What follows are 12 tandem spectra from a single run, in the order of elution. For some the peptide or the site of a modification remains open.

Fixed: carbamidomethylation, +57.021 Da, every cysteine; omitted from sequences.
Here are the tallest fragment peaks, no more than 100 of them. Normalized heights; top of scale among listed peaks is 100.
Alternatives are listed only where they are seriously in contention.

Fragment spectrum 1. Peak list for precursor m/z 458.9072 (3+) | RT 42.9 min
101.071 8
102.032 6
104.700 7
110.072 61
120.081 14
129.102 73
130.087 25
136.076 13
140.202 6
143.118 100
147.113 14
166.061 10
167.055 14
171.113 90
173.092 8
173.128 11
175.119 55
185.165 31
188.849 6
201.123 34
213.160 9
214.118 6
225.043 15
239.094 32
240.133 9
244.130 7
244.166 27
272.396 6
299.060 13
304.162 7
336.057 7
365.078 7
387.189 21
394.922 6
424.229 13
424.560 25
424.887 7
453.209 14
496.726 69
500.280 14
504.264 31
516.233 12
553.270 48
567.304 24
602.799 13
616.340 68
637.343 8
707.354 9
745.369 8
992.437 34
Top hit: VAVLSCEPSKER
Confidence: high
Explained intensity: 51% | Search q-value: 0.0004 | Order not shown by the fragments: V1-A2, C6-E7, P8-K10
Explained peaks:
a2 143.118
b2 171.113
internal LS-CO 173.128
y1 175.119
internal VL-CO 185.165
internal LS 201.123
internal VL 213.160
y2 304.162
y7(2+) 453.209
y8(2+) 496.726
y9(2+) 553.270
y10(2+) 602.799
y5 616.340
y8 992.437

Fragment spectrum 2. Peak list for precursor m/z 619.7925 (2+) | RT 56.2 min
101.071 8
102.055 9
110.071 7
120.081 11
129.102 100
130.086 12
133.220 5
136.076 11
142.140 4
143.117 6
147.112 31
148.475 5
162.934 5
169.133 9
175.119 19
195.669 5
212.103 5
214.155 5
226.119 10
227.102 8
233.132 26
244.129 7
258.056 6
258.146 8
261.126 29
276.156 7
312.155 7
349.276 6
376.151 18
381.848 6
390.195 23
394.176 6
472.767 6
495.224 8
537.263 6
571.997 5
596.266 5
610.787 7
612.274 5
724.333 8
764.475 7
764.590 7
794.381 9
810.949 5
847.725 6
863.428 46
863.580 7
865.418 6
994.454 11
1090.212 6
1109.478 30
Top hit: M[+15.9949]LDPGLTTCSK
Confidence: high
Explained intensity: 50% | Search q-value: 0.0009 | Order not shown by the fragments: M1-L2, P4-L6, C9-S10
Explained peaks:
y1-H2O 129.102
y1-NH3 130.086
y1 147.112
a2 233.132
b2 261.126
b3-CH4SO 312.155
b3 376.151
y3 394.176
y4 495.224
y10-H2O(2+) 537.263
y5 596.266
precursor-H2O(2+) 610.787
y8 863.428

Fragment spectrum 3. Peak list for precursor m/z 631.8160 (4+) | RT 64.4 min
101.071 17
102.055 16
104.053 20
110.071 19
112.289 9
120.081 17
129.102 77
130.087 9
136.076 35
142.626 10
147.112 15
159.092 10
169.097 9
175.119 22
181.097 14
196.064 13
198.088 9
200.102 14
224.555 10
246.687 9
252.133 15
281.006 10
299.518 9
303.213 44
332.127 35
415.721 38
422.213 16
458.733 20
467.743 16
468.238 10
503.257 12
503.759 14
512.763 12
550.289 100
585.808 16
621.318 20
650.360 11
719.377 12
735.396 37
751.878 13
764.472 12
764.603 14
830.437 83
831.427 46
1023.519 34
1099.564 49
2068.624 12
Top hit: EGPRPLSQSAMEAAPTAPTDVDKR
Confidence: fairly high
Explained intensity: 53% | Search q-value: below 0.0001 | Order not shown by the fragments: E1-L6, S7-A10, M11-A13, P15-A17, P18-D22
Explained peaks:
Q immonium 101.071
a1 102.055
M immonium 104.053
internal AP 169.097
y1 175.119
y2 303.213
internal AME 332.127
y7(2+) 415.721
b4-H2O 422.213
b9-H2O(2+) 467.743
b10-H2O(2+) 503.257
b10-H2O(2+) M+1 503.759
y10(2+) 550.289
y11(2+) 585.808
b6 650.360
b7-H2O 719.377
y7 830.437
b10 1023.519
y10 1099.564

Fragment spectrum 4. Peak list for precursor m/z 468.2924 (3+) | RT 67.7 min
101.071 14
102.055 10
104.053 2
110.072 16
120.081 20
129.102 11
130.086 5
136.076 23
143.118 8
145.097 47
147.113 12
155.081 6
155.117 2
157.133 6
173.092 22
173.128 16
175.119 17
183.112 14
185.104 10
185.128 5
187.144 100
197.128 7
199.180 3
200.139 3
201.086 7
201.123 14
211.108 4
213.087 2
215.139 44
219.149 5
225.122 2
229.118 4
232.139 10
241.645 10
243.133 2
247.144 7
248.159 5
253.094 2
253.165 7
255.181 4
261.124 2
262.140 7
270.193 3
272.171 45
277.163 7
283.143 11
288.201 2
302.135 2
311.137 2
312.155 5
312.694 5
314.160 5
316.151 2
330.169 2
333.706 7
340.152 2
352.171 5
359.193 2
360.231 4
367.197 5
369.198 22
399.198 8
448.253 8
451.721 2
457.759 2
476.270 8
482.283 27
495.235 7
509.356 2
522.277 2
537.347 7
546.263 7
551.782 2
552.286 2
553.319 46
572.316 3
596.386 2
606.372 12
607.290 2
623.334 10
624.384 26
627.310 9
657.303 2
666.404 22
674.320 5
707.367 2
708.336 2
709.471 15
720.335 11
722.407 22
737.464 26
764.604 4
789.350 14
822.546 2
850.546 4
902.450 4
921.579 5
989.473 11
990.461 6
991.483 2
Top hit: LRPGISILALHGR
Confidence: high
Explained intensity: 31% | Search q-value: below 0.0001 | Order not shown by the fragments: L1-R2, P3-I5
Explained peaks:
H immonium 110.072
y1 175.119
y3(2+) 185.104
y2 232.139
y4(2+) 241.645
b2-NH3 253.165
b2 270.193
y5(2+) 277.163
b6(2+) 312.694
y6(2+) 333.706
y3-NH3 352.171
b7-H2O(2+) 360.231
y3 369.198
y4 482.283
a5 509.356
b5 537.347
y5 553.319
a6 596.386
b6-H2O 606.372
b6 624.384
y6 666.404
a7 709.471
b7 737.464
b8 850.546
b9 921.579
Probable co-eluting peptide: TAELSLDQFHDK [z=3] - y1 147.113, b2 173.092, y2 262.140, b3 302.135, y3 399.198, y4 546.263, y5 674.320, y6 789.350

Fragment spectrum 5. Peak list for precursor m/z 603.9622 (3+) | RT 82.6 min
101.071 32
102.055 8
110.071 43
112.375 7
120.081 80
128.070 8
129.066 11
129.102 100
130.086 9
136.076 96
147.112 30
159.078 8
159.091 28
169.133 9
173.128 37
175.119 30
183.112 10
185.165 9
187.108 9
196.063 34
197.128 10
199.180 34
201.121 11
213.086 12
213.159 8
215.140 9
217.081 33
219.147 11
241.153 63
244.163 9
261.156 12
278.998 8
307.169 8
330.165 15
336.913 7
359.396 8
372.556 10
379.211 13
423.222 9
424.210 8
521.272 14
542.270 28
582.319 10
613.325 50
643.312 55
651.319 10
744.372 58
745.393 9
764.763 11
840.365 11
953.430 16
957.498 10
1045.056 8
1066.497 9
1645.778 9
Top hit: ISSHEDLGNLTTYGFR
Confidence: fairly high
Explained intensity: 42% | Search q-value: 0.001 | Order not shown by the fragments: I1-S2, S3-N9, G14-F15
Explained peaks:
E immonium 102.055
H immonium 110.071
F immonium 120.081
Y immonium 136.076
a2 173.128
y1 175.119
b2-H2O 183.112
internal LT-H2O 197.128
b2 201.121
internal LT 215.140
y3 379.211
y4 542.270
y5 643.312
y6 744.372
b9 953.430
b10 1066.497

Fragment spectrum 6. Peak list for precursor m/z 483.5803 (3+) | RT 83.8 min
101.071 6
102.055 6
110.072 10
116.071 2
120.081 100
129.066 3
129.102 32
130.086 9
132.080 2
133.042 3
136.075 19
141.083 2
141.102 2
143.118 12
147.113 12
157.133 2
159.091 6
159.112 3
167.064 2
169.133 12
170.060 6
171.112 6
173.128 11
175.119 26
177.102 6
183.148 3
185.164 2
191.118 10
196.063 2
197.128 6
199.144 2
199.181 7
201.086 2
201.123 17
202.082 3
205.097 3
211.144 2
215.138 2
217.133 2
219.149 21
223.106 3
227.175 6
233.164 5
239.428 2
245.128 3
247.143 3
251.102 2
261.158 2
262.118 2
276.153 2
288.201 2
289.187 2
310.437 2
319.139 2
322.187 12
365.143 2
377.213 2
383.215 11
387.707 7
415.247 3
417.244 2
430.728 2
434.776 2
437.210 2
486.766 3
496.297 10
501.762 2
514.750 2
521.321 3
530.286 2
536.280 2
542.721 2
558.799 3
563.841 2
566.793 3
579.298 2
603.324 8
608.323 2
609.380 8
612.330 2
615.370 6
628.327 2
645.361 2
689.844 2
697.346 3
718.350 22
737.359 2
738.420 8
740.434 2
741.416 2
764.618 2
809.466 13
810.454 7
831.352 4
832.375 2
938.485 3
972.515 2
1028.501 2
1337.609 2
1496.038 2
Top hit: AGFNSYAELLAHR
Confidence: high
Explained intensity: 40% | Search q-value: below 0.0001 | Order not shown by the fragments: A1-G2, F3-N4, A11-H12
Explained peaks:
a2 101.071
E immonium 102.055
H immonium 110.072
F immonium 120.081
b2 129.066
Y immonium 136.075
y1 175.119
internal GFN 319.139
internal LAH 322.187
internal NSY 365.143
y3 383.215
y8(2+) 486.766
y4 496.297
y9(2+) 530.286
y5 609.380
y6 738.420
y7 809.466
y8 972.515

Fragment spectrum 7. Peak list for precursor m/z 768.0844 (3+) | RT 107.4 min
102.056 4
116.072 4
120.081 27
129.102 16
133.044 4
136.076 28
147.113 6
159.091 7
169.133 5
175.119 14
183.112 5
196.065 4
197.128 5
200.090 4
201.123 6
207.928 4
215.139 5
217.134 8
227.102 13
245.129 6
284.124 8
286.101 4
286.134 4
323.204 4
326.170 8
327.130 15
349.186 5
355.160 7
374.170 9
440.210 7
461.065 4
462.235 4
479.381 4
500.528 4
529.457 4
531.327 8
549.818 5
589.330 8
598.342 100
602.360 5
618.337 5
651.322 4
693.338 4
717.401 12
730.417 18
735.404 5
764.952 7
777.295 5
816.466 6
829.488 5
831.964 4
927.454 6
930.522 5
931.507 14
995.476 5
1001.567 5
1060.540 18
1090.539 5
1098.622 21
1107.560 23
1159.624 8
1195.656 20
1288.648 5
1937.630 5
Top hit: LPGGDLSLPGEAPPATVQAATLAR
Confidence: fairly high
Explained intensity: 51% | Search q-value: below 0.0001 | Order not shown by the fragments: L1-D5, L6-S7, L8-A12, A20-A23
Explained peaks:
E immonium 102.056
y1 175.119
internal LS-H2O 183.112
internal TL-H2O 197.128
internal LS 201.123
internal TL 215.139
internal PGE 284.124
internal PGGD 327.130
internal PGEA 355.160
b5 440.210
y5 531.327
y11(2+) 549.818
y12-H2O(2+) 589.330
y12(2+) 598.342
y6 602.360
y7 730.417
b8-H2O 735.404
y8 829.488
y17(2+) 831.964
y9 930.522
y10 1001.567
y11 1098.622
b12 1107.560
y12 1195.656

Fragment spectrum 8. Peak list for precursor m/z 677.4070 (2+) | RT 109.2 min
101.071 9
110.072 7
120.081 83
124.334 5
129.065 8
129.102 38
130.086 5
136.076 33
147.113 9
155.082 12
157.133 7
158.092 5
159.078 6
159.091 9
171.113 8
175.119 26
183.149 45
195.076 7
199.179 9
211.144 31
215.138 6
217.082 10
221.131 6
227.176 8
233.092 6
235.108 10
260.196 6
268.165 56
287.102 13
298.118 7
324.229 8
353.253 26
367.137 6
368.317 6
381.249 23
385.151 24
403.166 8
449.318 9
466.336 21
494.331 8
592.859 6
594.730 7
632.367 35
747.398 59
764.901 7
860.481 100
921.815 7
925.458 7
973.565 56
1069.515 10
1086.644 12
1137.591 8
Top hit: LGPLLLDSSLAVR
Confidence: high
Explained intensity: 58% | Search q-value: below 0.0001 | Order not shown by the fragments: L1-G2, S8-V12
Explained peaks:
internal GP 155.082
y1-NH3 158.092
b2 171.113
y1 175.119
internal PL-CO 183.149
internal LL-CO 199.179
internal PL 211.144
internal LL 227.176
b3 268.165
internal PLL 324.229
a4 353.253
b4 381.249
a5 466.336
b5 494.331
y6 632.367
y7 747.398
y8 860.481
y9 973.565
y10 1086.644

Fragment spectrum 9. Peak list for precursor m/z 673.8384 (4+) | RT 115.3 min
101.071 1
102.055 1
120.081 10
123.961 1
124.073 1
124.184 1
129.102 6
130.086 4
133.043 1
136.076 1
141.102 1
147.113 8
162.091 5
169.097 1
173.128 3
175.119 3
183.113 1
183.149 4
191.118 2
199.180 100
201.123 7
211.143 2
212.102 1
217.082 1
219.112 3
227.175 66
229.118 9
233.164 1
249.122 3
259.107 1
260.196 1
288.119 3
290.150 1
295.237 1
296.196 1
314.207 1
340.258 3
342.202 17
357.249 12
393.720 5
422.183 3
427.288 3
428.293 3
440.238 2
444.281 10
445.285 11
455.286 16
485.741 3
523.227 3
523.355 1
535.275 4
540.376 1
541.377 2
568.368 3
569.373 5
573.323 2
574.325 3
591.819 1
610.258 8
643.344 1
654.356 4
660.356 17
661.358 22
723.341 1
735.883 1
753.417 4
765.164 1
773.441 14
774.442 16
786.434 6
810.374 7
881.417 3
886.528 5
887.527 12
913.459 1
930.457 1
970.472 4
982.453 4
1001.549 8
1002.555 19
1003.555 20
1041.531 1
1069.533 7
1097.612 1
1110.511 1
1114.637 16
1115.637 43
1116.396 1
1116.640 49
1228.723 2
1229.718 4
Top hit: ITRPADVCGVLSEALQTASLSTSCR
Confidence: fairly high
Explained intensity: 9% | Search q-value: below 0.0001 | Order not shown by the fragments: I1-D6, S12-L15, S23-C24
Explained peaks:
Q immonium 101.071
E immonium 102.055
C(cam) immonium 133.043
y1 175.119
y3 422.183
b9(2+) 485.741
y4 523.227
b10(2+) 535.275
b11(2+) 591.819
y5 610.258
b6 654.356
y6 723.341
b7 753.417
y7 810.374
y8 881.417
b8 913.459
b9 970.472
y9 982.453
b10 1069.533
y10 1110.511

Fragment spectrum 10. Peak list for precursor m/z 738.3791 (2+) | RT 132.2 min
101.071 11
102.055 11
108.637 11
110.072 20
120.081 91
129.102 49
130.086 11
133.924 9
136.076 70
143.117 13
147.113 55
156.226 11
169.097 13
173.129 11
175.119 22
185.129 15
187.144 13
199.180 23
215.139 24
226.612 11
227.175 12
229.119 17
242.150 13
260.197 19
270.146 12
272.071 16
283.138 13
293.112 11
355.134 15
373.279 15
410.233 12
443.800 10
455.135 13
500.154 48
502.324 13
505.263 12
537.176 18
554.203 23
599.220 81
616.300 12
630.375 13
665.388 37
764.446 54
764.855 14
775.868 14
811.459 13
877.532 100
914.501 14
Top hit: [-17.0265]-QCNNVLVYELLK
Confidence: high
Explained intensity: 57% | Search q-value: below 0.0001 | Order not shown by the fragments: Q1-C2
Explained peaks:
Q immonium 101.071
E immonium 102.055
y1-H2O 129.102
y1-NH3 130.086
Y immonium 136.076
y1 147.113
internal LL-CO 199.180
internal LL 227.175
y2 260.197
b2 272.071
internal YE 293.112
y3 373.279
b4 500.154
y4 502.324
internal LVYE 505.263
b5 599.220
y5 665.388
y6 764.446
y7 877.532

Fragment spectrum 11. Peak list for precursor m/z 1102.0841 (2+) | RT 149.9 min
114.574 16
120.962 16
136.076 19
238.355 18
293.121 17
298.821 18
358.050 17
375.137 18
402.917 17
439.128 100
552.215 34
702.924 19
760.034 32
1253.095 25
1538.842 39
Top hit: CYDIIPDTLLELGEIPTLK
Confidence: low
Explained peaks:
Y immonium 136.076
b3 439.128
b4 552.215
y14 1538.842

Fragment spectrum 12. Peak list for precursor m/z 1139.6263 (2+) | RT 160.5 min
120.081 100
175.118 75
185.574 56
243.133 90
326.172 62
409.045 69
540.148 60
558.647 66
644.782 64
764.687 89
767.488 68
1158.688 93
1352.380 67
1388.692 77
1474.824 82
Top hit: EILSFDVTQSPFFPIVLGIR
Confidence: low
Explained peaks:
F immonium 120.081
y1 175.118
b2 243.133
y10 1158.688
y13 1474.824

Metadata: The sample material stems from Mus musculus. The sample: strain: E14 embryonic stem cells; material: nuclear extract; genotype: endogenous N-terminal FLAG-HA-tagged Kat6b; treatment: FLAG affinity purification, bait KAT6B; extract: anti-FLAG pull-down eluate, in-gel trypsin digest. Cleavage enzyme: trypsin. Instrument: Orbitrap Fusion Lumos (fragmentation by HCD).